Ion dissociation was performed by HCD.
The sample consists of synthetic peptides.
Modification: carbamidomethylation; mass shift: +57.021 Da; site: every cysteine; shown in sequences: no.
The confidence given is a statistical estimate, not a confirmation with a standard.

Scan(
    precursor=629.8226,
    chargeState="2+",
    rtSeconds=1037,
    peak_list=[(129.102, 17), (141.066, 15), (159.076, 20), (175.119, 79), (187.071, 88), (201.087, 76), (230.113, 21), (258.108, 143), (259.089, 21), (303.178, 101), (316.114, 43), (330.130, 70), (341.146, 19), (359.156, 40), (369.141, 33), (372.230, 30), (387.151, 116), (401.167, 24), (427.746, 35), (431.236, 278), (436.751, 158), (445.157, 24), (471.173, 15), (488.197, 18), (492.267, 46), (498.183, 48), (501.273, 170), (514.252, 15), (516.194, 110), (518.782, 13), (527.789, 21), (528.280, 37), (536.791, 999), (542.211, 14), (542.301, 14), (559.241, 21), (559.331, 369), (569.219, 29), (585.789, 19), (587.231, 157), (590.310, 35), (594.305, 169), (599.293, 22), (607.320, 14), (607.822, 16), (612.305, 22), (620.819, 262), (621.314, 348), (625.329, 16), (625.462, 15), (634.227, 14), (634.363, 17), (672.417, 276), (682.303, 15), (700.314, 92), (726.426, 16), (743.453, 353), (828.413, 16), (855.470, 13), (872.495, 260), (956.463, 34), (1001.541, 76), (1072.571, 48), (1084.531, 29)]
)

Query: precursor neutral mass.
Computed: 1257.631 Da. Method: (m/z − 1.00728) × 2.

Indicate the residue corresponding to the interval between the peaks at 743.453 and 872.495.
The two peaks differ by 129.042; this matches glutamate (E), residue mass 129.043.

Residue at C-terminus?
Arginine, written R.

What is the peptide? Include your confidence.
ADAEEALKQQR, probability 0.99

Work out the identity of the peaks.
159.076 -> a2 | 175.119 -> y1 | 187.071 -> b2 | 201.087 -> int AE | 230.113 -> a3 | 258.108 -> b3 | 303.178 -> y2 | 316.114 -> int DAE | 330.130 -> int AEE | 359.156 -> a4 | 369.141 -> b4-H2O | 372.230 -> y6++ | 387.151 -> b4 | 401.167 -> int AEEA | 427.746 -> y7-H2O++ | 431.236 -> y3 | 436.751 -> y7++ | 445.157 -> int DAEE | 488.197 -> a5 | 492.267 -> y8-H2O++ | 498.183 -> b5-H2O | 501.273 -> y8++ | 516.194 -> b5 | 527.789 -> y9-H2O++ | 528.280 -> y9-NH3++ | 536.791 -> y9++ | 542.301 -> y4-NH3 | 559.331 -> y4 | 569.219 -> b6-H2O | 585.789 -> y10-NH3++ | 587.231 -> b6 | 594.305 -> y10++ | 620.819 -> precursor-H2O++ | 621.314 -> precursor-NH3++ | 672.417 -> y5 | 682.303 -> b7-H2O | 700.314 -> b7 | 726.426 -> y6-NH3 | 743.453 -> y6 | 828.413 -> b8 | 855.470 -> y7-NH3 | 872.495 -> y7 | 956.463 -> b9 | 1001.541 -> y8 | 1072.571 -> y9 | 1084.531 -> b10